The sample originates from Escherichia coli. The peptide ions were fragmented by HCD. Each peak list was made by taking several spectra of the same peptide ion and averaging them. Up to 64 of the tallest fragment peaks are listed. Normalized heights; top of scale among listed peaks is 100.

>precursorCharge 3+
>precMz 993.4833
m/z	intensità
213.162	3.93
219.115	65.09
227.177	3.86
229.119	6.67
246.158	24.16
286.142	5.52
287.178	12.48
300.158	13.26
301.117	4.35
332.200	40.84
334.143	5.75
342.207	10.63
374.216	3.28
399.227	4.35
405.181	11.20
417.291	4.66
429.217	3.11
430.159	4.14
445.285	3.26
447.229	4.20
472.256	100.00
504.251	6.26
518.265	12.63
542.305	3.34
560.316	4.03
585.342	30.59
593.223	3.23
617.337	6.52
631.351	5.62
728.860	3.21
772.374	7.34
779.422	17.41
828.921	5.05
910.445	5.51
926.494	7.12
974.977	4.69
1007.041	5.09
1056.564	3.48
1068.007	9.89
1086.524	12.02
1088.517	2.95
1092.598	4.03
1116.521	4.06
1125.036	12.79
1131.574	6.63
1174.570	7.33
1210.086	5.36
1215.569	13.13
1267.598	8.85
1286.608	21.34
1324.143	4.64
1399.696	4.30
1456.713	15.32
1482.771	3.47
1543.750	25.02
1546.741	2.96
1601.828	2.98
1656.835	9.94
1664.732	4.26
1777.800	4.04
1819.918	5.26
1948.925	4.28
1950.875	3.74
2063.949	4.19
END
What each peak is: 246.16 is y(2) +AR, 472.26 is y(4) +PE, 585.34 is y(5) +L, 779.42 is y(6) +H[Carbamidomethyl], 926.49 is y(7) +F, 1086.52 is y(8) +C[Carbamidomethyl], 1215.57 is y(9) +E, 1286.61 is y(10) +A, 1399.70 is y(11) +L, 1456.71 is y(12) +G, 728.86 is y(12)(2+), 1543.75 is y(13) +S, 772.37 is y(13)(2+), 1656.84 is y(14) +L, 828.92 is y(14)(2+), 910.45 is y(15)(2+) +Y, 1948.93 is y(16) +E, 974.98 is y(16)(2+), 1068.01 is y(18)(2+) +GE, 1125.04 is y(19)(2+) +N, 1174.57 is y(20)(2+) +V, 1210.09 is y(21)(2+) +A, 1267.60 is y(22)(2+) +D, 1324.14 is y(23)(2+) +I, 219.12 is b(2) +FA, 332.20 is b(3) +I, 445.29 is b(4) +I, 560.32 is b(5) +D, 631.35 is b(6) +A, 1116.52 is y(19)-NH3(2+), 542.31 is b(5)-H2O, 417.29 is a(4), 227.18 is internal-II, 229.12 is internal-ID, 286.14 is internal-DAV, 300.16 is internal-IDA, 301.12 is internal-NGE, 342.21 is internal-IID, 399.23 is internal-IDAV, 430.16 is internal-NGEE
Putative peptide: FAIIDAVNGEEYLSGLAEC[Carbamidomethyl]FH[Carbamidomethyl]LPEAR
Conf.: 0.99
PTMs: carbamidomethylation on C19 and carbamidomethylation on H21; Molecular formula: C133H200N34O42S; Monoisotopic mass: 2977.4280 Da; Matched intensity: 81%; Backbone bonds with an ion: 21 of 25; Protein: Acetate kinase (ackA, P0A6A3); Order taken from the database: F1-A2, G9-E10, P23-E24, A25-R26